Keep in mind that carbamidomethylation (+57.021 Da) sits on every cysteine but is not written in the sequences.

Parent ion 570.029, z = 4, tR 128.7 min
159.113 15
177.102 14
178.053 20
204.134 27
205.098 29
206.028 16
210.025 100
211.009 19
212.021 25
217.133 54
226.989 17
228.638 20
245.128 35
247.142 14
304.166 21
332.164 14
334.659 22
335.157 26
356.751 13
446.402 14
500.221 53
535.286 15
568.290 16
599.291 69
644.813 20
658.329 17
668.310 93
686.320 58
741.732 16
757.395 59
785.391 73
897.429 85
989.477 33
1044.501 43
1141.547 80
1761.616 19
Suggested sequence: DGRGNVSVFGFPFSDESFKGK, high, 90%
Molecular formula: C103H149N27O32
Theoretical neutral mass: 2276.0862 Da
Protein: Peptidyl-prolyl cis-trans isomerase (C3747_22g231, A0A2V2X892)
Position in protein: 101-121
Species: Trypanosoma cruzi
Observed mass: 2276.087 Da
Marked peaks: {"y2": 204.13, "y8": 897.43, "y9": 1044.50, "y10": 1141.55, "y11^2": 644.81, "b5": 500.22, "b6": 599.29, "b7": 686.32, "b8": 785.39, "b10": 989.48, "b7-18": 668.31, "b7-18^2": 334.66, "a7": 658.33, "a8": 757.40, "FG-28 internal": 177.10, "FG internal": 205.10, "FP-28 internal": 217.13, "FP internal": 245.13, "VF internal": 247.14, "VFG internal": 304.17}

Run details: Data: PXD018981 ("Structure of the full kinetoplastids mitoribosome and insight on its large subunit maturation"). The study's record names Leishmania tarentolae and Trypanosoma cruzi cruzi. Enzyme used for proteolysis: trypsin. The peptides were measured on Q Exactive.